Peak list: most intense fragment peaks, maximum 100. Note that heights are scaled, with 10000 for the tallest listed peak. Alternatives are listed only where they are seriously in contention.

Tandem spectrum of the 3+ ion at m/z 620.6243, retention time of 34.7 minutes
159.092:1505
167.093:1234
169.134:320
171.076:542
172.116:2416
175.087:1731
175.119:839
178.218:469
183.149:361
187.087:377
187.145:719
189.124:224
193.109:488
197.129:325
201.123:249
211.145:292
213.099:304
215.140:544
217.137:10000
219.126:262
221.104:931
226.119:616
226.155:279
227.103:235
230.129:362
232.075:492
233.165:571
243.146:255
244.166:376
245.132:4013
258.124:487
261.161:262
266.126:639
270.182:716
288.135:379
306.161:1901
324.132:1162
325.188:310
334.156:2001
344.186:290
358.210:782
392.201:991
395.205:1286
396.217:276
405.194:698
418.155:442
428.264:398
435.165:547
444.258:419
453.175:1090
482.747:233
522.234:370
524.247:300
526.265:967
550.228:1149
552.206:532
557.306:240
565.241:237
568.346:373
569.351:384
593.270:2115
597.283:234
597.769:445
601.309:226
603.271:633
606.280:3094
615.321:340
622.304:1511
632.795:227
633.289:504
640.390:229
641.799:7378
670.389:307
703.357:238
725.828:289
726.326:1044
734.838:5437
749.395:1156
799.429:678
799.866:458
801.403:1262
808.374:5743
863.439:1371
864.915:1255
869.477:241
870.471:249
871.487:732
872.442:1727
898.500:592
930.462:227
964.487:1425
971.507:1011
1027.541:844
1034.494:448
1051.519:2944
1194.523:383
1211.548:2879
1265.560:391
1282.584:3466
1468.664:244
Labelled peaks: a2 (217.137), y11^2 (641.799), y13^2 (808.374), y12^2 (734.838), b2 (245.132), y11 (1282.584), y10^2 (606.280), y9 (1051.519), y10 (1211.548), internal-FW (334.156), internal-FW-CO (306.161), imm. W (159.092), y8 (964.487), y7 (863.439), y3 (395.205), y14^2 (864.915), y6 (749.395), y12-NH3^2 (726.326), b3 (392.201), y9^2 (526.265), y1 (175.119), internal-FWA (405.194), internal-LF-CO (233.165), y11-NH3^2 (633.289), internal-AC(+57.02) (232.075), internal-WA (258.124), y13-NH3^2 (799.866), y9-NH3 (1034.494), y10-NH3^2 (597.769), internal-WAC(+57.02) (418.155), y11-NH3 (1265.560), y10-NH3 (1194.523), internal-WA-CO (230.129), y4 (524.247), y12-H2O^2 (725.828), internal-KP (226.155), internal-LF (261.161), internal-NK (243.146), y12 (1468.664), internal-PE (227.103), y8^2 (482.747), y11-H2O^2 (632.795)
Peptide: MLFWAC(+57.02)STNKPEGYR
Confidence in the match: 0.99
Mods: carbamidomethylation on C6
Molecular formula: C83H122N22O23S2
Error: +0.9 ppm
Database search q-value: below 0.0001
Precursor neutral mass: 1858.851 Da
Stretches of unproven order: K10-P11, G13-Y14

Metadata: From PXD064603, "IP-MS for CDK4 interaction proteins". The sample was prepared from Homo sapiens. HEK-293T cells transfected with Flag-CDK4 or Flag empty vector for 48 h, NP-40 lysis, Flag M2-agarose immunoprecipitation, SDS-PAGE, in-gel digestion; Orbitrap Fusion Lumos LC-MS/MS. Sample details: strain: HEK-293T; material: cells; genotype: Flag empty vector; treatment: anti-Flag immunoprecipitation; time: 48 h after transfection; extract: Flag M2-agarose pull-down, SDS-PAGE. Protein cleavage by trypsin. The measurements used Orbitrap Fusion Lumos as the mass spectrometer and HCD for fragmentation.